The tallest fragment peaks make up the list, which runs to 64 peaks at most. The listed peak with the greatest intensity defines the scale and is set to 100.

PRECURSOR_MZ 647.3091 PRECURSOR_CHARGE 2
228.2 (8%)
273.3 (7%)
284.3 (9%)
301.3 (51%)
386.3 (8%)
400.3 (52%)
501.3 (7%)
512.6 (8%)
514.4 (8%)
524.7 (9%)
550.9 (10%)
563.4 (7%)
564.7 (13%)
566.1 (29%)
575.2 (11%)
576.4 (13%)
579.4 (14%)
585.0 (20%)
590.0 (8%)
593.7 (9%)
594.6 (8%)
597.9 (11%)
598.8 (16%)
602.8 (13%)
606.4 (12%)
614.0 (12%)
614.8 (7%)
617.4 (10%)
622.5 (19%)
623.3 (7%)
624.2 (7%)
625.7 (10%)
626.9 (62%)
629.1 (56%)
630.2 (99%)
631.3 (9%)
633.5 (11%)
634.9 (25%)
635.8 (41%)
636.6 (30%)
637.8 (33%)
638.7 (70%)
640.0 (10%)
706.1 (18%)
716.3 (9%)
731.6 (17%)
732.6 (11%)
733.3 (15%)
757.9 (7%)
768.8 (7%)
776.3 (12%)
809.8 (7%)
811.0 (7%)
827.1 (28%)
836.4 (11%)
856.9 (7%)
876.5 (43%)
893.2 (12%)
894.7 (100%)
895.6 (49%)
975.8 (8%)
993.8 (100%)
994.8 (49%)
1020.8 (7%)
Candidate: YHVYTPEEQK 95%
Chemical formula: C59H84N14O19
Calculated monoisotopic mass: 1292.6037 Da
Backbone bonds with an ion: 4 of 9
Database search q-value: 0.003
Observed mass: 1292.604 Da
Order taken from the database: Y1-H2, P6-K10
Peak labels: {"273.3": "a2+", "301.3": "b2+", "386.3": "y3-H2O+", "400.3": "b3+", "563.4": "b4+", "630.2": "y5+", "631.3": "y5+ M+1", "638.7": "prec-H2O++", "731.6": "y6+", "894.7": "y7+", "895.6": "y7+ M+1", "993.8": "y8+", "994.8": "y8+ M+1"}

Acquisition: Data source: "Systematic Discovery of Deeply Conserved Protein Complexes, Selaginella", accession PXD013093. Species sampled: Selaginella moellendorffii. Conditions of this sample: run type: fraction series; material: green tissue; extract: native protein extract, size exclusion chromatography; fraction: SEC fraction 03. The proteins had been digested by trypsin. Acquired on Orbitrap Fusion Lumos. The fragment scans are low resolution (about ±0.5 m/z).